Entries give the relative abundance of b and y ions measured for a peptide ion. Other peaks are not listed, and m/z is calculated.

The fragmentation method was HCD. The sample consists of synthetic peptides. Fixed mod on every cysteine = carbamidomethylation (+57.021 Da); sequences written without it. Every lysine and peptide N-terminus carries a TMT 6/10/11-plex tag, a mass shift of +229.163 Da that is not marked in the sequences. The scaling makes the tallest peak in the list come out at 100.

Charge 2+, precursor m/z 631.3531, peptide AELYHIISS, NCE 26
  <p m="193.082" h="1"/> [y2]
  <p m="306.166" h="1"/> [y3]
  <p m="419.250" h="1"/> [y4]
  <p m="422.232" h="100"/> [b5++]
  <p m="478.774" h="83"/> [b6++]
  <p m="535.316" h="43"/> [b7++]
  <p m="543.334" h="2"/> [b3]
  <p m="556.309" h="2"/> [y5]
  <p m="578.832" h="21"/> [b8++]
  <p m="706.397" h="21"/> [b4]
  <p m="843.456" h="17"/> [b5]
  <p m="956.540" h="5"/> [b6]

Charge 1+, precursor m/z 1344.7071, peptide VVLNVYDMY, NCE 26
  <p m="329.239" h="15"/> [b1]
  <p m="428.307" h="25"/> [b2]
  <p m="541.391" h="31"/> [b3]
  <p m="591.212" h="1"/> [y4]
  <p m="655.434" h="48"/> [b4]
  <p m="754.502" h="76"/> [b5]
  <p m="917.566" h="41"/> [b6]
  <p m="1016.476" h="2"/> [y8]
  <p m="1032.593" h="100"/> [b7]
  <p m="1163.633" h="52"/> [b8]

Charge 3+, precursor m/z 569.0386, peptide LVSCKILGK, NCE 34
  <p m="343.254" h="65"/> [b1]
  <p m="376.276" h="14"/> [y1]
  <p m="433.297" h="58"/> [y2]
  <p m="442.323" h="33"/> [b2]
  <p m="508.865" h="12"/> [y5++]
  <p m="523.825" h="57"/> [b5++]
  <p m="529.355" h="10"/> [b3]
  <p m="546.381" h="64"/> [y3]
  <p m="580.367" h="86"/> [b6++]
  <p m="588.881" h="19"/> [y6++]
  <p m="632.397" h="82"/> [y7++]
  <p m="636.909" h="53"/> [b7++]
  <p m="659.465" h="23"/> [y4]
  <p m="665.420" h="14"/> [b8++]
  <p m="681.931" h="100"/> [y8++]
  <p m="689.385" h="4"/> [b4]

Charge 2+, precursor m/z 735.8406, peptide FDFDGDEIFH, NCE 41
  <p m="156.077" h="100"/> [y1]
  <p m="303.145" h="21"/> [y2]
  <p m="377.239" h="9"/> [b1]
  <p m="492.266" h="29"/> [b2]
  <p m="639.334" h="8"/> [b3]
  <p m="754.361" h="21"/> [b4]
  <p m="811.382" h="5"/> [b5]
  <p m="926.409" h="43"/> [b6]
  <p m="1055.452" h="27"/> [b7]
  <p m="1168.536" h="3"/> [b8]

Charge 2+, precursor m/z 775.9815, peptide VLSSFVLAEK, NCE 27
  <p m="329.239" h="100"/> [b1]
  <p m="376.276" h="71"/> [y1]
  <p m="442.323" h="63"/> [b2]
  <p m="505.318" h="40"/> [y2]
  <p m="529.355" h="32"/> [b3]
  <p m="576.355" h="49"/> [y3]
  <p m="616.387" h="22"/> [b4]
  <p m="689.440" h="49"/> [y4]
  <p m="763.455" h="29"/> [b5]
  <p m="788.508" h="24"/> [y5]
  <p m="862.524" h="35"/> [b6]
  <p m="935.576" h="14"/> [y6]
  <p m="975.608" h="23"/> [b7]
  <p m="1022.608" h="12"/> [y7]
  <p m="1046.645" h="13"/> [b8]
  <p m="1109.640" h="24"/> [y8]
  <p m="1175.687" h="15"/> [b9]
  <p m="1222.724" h="33"/> [y9]

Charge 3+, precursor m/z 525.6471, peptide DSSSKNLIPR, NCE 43
  <p m="175.119" h="65"/> [y1]
  <p m="272.172" h="43"/> [y2]
  <p m="345.197" h="23"/> [b1]
  <p m="385.256" h="8"/> [y3]
  <p m="432.229" h="8"/> [b2]
  <p m="482.279" h="36"/> [b5++]
  <p m="485.324" h="2"/> [y6++]
  <p m="498.340" h="5"/> [y4]
  <p m="519.261" h="7"/> [b3]
  <p m="528.840" h="3"/> [y7++]
  <p m="539.301" h="100"/> [b6++]
  <p m="572.356" h="4"/> [y8++]
  <p m="595.843" h="38"/> [b7++]
  <p m="606.293" h="4"/> [b4]
  <p m="612.383" h="5"/> [y5]
  <p m="615.872" h="22"/> [y9++]
  <p m="652.385" h="10"/> [b8++]
  <p m="700.911" h="8"/> [b9++]
  <p m="1190.678" h="2"/> [b7]

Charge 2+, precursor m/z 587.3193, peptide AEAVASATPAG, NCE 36
  <p m="147.076" h="4"/> [y2]
  <p m="244.129" h="100"/> [y3]
  <p m="301.207" h="11"/> [b1]
  <p m="345.177" h="6"/> [y4]
  <p m="430.250" h="11"/> [b2]
  <p m="501.287" h="32"/> [b3]
  <p m="600.355" h="48"/> [b4]
  <p m="671.393" h="43"/> [b5]
  <p m="758.425" h="31"/> [b6]
  <p m="829.462" h="28"/> [b7]
  <p m="930.509" h="24"/> [b8]

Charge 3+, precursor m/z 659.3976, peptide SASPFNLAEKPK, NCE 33
  <p m="317.202" h="13"/> [b1]
  <p m="376.276" h="11"/> [y1]
  <p m="388.239" h="13"/> [b2]
  <p m="415.797" h="37"/> [y3++]
  <p m="473.328" h="85"/> [y2]
  <p m="475.271" h="38"/> [b3]
  <p m="480.318" h="18"/> [y4++]
  <p m="515.837" h="21"/> [y5++]
  <p m="572.379" h="10"/> [y6++]
  <p m="629.400" h="12"/> [y7++]
  <p m="702.934" h="3"/> [y8++]
  <p m="719.393" h="14"/> [b5]
  <p m="751.461" h="48"/> [y9++]
  <p m="752.432" h="100"/> [b10++]
  <p m="794.977" h="21"/> [y10++]
  <p m="830.495" h="9"/> [y11++]
  <p m="833.435" h="28"/> [b6]
  <p m="946.520" h="13"/> [b7]
  <p m="959.629" h="19"/> [y4]
  <p m="1017.557" h="8"/> [b8]
  <p m="1030.666" h="17"/> [y5]
  <p m="1143.750" h="3"/> [y6]
  <p m="1146.599" h="16"/> [b9]

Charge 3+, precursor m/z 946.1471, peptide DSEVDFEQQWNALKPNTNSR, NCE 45
  <p m="175.119" h="18"/> [y1]
  <p m="262.151" h="6"/> [y2]
  <p m="345.197" h="34"/> [b1]
  <p m="376.194" h="5"/> [y3]
  <p m="432.229" h="16"/> [b2]
  <p m="477.242" h="4"/> [y4]
  <p m="561.272" h="63"/> [b3]
  <p m="591.284" h="4"/> [y5]
  <p m="660.340" h="22"/> [b4]
  <p m="688.337" h="42"/> [y6]
  <p m="775.367" h="100"/> [b5]
  <p m="922.436" h="19"/> [b6]
  <p m="1045.595" h="4"/> [y7]
  <p m="1051.478" h="17"/> [b7]
  <p m="1158.679" h="4"/> [y8]
  <p m="1179.537" h="7"/> [b8]
  <p m="1229.716" h="2"/> [y9]
  <p m="1307.595" h="3"/> [b9]
  <p m="1343.759" h="3"/> [y10]
  <p m="1529.839" h="1"/> [y11]
  <p m="1657.897" h="1"/> [y12]

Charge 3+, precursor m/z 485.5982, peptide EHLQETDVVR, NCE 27
  <p m="175.119" h="17"/> [y1]
  <p m="248.639" h="27"/> [b2++]
  <p m="274.187" h="9"/> [y2]
  <p m="295.169" h="4"/> [y5++]
  <p m="305.182" h="25"/> [b3++]
  <p m="359.213" h="9"/> [b1]
  <p m="369.211" h="92"/> [b4++]
  <p m="373.256" h="22"/> [y3]
  <p m="423.719" h="10"/> [y7++]
  <p m="433.732" h="46"/> [b5++]
  <p m="480.261" h="69"/> [y8++]
  <p m="484.256" h="8"/> [b6++]
  <p m="488.283" h="17"/> [y4]
  <p m="496.272" h="100"/> [b2]
  <p m="541.769" h="25"/> [b7++]
  <p m="548.791" h="1"/> [y9++]
  <p m="589.330" h="29"/> [y5]
  <p m="591.304" h="5"/> [b8++]
  <p m="609.356" h="26"/> [b3]
  <p m="718.373" h="40"/> [y6]
  <p m="737.414" h="2"/> [b4]
  <p m="846.432" h="17"/> [y7]
  <p m="959.516" h="1"/> [y8]

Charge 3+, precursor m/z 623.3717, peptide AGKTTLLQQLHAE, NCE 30
  <p m="148.060" h="2"/> [y1]
  <p m="219.098" h="4"/> [y2]
  <p m="301.207" h="1"/> [b1]
  <p m="356.156" h="42"/> [y3]
  <p m="358.247" h="1"/> [b3++]
  <p m="408.771" h="2"/> [b4++]
  <p m="459.295" h="5"/> [b5++]
  <p m="469.241" h="7"/> [y4]
  <p m="515.837" h="23"/> [b6++]
  <p m="572.379" h="27"/> [b7++]
  <p m="597.299" h="2"/> [y5]
  <p m="636.408" h="38"/> [b8++]
  <p m="700.437" h="100"/> [b9++]
  <p m="756.979" h="95"/> [b10++]
  <p m="784.454" h="1"/> [y12++]
  <p m="825.509" h="2"/> [b11++]

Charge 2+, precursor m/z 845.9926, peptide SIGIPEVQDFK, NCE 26
  <p m="317.202" h="9"/> [b1]
  <p m="376.276" h="8"/> [y1]
  <p m="430.286" h="17"/> [b2]
  <p m="487.308" h="12"/> [b3]
  <p m="523.344" h="52"/> [y2]
  <p m="546.300" h="4"/> [y7++]
  <p m="600.392" h="96"/> [b4]
  <p m="638.371" h="6"/> [y3]
  <p m="687.895" h="1"/> [y10++]
  <p m="766.430" h="8"/> [y4]
  <p m="826.487" h="9"/> [b6]
  <p m="865.498" h="9"/> [y5]
  <p m="925.556" h="6"/> [b7]
  <p m="1091.593" h="100"/> [y7]
  <p m="1168.641" h="36"/> [b9]
  <p m="1261.699" h="13"/> [y9]
  <p m="1315.710" h="6"/> [b10]
  <p m="1374.783" h="4"/> [y10]